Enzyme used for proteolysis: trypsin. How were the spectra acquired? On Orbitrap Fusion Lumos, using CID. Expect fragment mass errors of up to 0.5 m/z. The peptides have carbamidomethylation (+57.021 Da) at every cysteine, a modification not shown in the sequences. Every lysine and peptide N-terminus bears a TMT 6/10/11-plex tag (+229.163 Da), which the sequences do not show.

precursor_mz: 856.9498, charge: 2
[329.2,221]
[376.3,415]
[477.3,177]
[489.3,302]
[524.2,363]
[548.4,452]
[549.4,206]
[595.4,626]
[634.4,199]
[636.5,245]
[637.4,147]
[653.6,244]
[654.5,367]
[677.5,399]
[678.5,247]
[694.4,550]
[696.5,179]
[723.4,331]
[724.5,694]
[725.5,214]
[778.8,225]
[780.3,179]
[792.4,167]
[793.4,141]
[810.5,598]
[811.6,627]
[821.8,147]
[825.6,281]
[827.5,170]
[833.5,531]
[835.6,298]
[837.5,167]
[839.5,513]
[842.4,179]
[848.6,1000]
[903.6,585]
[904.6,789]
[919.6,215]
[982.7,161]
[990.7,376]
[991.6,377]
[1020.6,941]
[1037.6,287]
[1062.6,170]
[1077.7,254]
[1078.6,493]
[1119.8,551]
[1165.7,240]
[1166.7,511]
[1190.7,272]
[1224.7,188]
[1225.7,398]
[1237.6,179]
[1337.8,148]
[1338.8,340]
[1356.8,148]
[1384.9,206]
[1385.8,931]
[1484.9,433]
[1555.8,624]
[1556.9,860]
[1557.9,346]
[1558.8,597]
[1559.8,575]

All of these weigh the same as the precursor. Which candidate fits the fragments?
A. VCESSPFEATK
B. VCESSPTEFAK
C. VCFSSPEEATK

Choice C, VCFSSPEEATK.

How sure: 99%
Fragment annotation:
- 376.3: y1
- 477.3: y2
- 489.3: b2
- 548.4: y3
- 549.4: y3 iso1
- 636.5: b3
- 677.5: y4
- 723.4: b4
- 792.4: b5-18
- 810.5: b5
- 903.6: y6
- 990.7: y7
- 1077.7: y8
- 1165.7: b8
- 1224.7: y9
- 1337.8: b10
- 1384.9: y10